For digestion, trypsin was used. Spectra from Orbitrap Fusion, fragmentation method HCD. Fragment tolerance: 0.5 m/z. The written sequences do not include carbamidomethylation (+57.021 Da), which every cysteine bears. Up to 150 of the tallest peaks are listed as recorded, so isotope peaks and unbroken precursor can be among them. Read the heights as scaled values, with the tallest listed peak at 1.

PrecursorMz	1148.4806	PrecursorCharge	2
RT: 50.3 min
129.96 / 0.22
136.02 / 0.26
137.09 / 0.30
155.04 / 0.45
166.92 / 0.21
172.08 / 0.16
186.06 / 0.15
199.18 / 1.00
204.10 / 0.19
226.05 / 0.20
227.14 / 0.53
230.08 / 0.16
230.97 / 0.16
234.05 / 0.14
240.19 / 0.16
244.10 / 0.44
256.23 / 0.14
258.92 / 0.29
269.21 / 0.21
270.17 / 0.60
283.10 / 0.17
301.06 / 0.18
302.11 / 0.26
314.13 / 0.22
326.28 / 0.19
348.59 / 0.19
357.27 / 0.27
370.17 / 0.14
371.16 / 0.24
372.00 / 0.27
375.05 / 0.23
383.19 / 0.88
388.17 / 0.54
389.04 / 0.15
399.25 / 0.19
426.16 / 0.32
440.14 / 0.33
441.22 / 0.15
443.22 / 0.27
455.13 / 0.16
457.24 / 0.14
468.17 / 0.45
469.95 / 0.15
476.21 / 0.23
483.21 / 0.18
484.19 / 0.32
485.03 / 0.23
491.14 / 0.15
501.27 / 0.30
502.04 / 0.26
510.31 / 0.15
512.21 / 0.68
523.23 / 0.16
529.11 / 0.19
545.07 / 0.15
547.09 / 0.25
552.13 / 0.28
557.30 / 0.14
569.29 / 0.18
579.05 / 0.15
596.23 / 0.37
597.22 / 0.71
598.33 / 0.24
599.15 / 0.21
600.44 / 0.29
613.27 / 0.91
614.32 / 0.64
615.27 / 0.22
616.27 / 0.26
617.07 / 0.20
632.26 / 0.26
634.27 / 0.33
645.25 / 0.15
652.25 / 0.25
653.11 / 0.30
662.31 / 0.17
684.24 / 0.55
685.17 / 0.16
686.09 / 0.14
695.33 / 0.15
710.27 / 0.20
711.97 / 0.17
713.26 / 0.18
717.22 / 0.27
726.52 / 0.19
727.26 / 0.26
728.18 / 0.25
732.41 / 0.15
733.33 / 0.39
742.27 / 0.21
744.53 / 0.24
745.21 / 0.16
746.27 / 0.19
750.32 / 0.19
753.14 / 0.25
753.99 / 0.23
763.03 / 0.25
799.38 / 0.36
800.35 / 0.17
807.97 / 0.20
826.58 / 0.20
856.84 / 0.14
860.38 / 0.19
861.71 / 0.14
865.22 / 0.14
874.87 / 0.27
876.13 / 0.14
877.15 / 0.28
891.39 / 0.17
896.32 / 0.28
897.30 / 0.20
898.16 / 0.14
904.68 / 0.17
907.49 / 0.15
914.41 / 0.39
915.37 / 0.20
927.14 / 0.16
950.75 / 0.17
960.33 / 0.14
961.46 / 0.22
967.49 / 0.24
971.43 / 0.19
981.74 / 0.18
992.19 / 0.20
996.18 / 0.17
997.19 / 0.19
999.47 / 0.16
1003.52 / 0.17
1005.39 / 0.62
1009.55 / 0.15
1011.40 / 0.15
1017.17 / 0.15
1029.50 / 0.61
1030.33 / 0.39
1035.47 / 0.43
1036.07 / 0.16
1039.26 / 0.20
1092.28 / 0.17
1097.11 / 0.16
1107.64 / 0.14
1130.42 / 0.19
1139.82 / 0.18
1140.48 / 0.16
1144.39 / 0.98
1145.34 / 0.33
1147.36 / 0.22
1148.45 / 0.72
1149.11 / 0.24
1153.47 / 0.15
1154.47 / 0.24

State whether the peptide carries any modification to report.
Yes. Modification entry: a heavy SILAC label on K20.

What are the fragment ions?
155.04 -> y1, 270.17 -> y2, 383.19 -> y3, 512.21 -> y4, 613.27 -> y5, 684.24 -> y6, 799.38 -> y7, 914.41 -> y8, 1029.50 -> y9, 1144.39 -> y10, 1035.47 -> y18^2+, 227.14 -> b2, 314.13 -> b3, 371.16 -> b4, 860.38 -> b8, 137.09 -> y1-H2O, 1011.40 -> y9-H2O, 468.17 -> b5-NH3, 596.23 -> b6-H2O, 597.22 -> b6-NH3, 727.26 -> b7-H2O, 971.43 -> b9-H2O, 199.18 -> a2, 457.24 -> a5, 136.02 -> Y immonium, 598.33 -> b6-NH3 isotope, 685.17 -> y6 isotope, 800.35 -> y7 isotope, 915.37 -> y8 isotope, 1030.33 -> y9 isotope, 1145.34 -> y10 isotope

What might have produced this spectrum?
LLSGNEMDEYDDDDATELDK(+8.01) (confidence 0.99)

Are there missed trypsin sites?
Count: 0.

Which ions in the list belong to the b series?
b2, b3, b4 and b8.

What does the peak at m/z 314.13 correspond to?
It is b3 at m/z 314.13: the first 3 residues (LLS), charge 1+.

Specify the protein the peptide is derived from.
Chromatin structure-remodeling complex protein RSC58 (RSC58, Q07979), residues 155 to 174.